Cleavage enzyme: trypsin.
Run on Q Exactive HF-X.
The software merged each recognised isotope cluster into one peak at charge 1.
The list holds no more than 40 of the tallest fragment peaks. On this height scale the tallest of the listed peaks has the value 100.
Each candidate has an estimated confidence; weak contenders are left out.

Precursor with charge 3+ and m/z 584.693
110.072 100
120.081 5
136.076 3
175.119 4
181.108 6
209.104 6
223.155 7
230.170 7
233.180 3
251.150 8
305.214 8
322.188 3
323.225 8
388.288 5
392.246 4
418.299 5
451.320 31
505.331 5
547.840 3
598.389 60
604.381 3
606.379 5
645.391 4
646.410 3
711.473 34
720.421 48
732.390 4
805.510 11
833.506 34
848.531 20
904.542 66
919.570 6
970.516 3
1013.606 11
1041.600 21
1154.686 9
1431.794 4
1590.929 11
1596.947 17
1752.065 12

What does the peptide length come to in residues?
It has 11 residues.

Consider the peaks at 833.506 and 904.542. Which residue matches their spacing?
Subtraction gives 71.036, which matches the residue mass of alanine (A) (71.037).

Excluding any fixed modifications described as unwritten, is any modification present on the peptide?
Yes. Modification(s): a TMTpro tag on the N-terminus and a TMTpro tag on K11.

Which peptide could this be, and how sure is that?
1. (tmtpro)-SLTGGIAHLFK(tmtpro)	confident, 99%

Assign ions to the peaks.
H immonium 110.072, F immonium 120.081, internal AH-CO 181.108, internal AH 209.104, internal HL-CO 223.155, internal HL 251.150, tag ion 305.214, internal IAH 322.188, b1+ 392.246, y1+ 451.320, b2+ 505.331, y2+ 598.389, b3+ 606.379, b4-H2O+ 645.391, y3+ 711.473, b5+ 720.421, a6+ 805.510, b6+ 833.506, y4+ 848.531, b7+ 904.542, y5+ 919.570, a8+ 1013.606, b8+ 1041.600, b9+ 1154.686, precursor+ 1752.065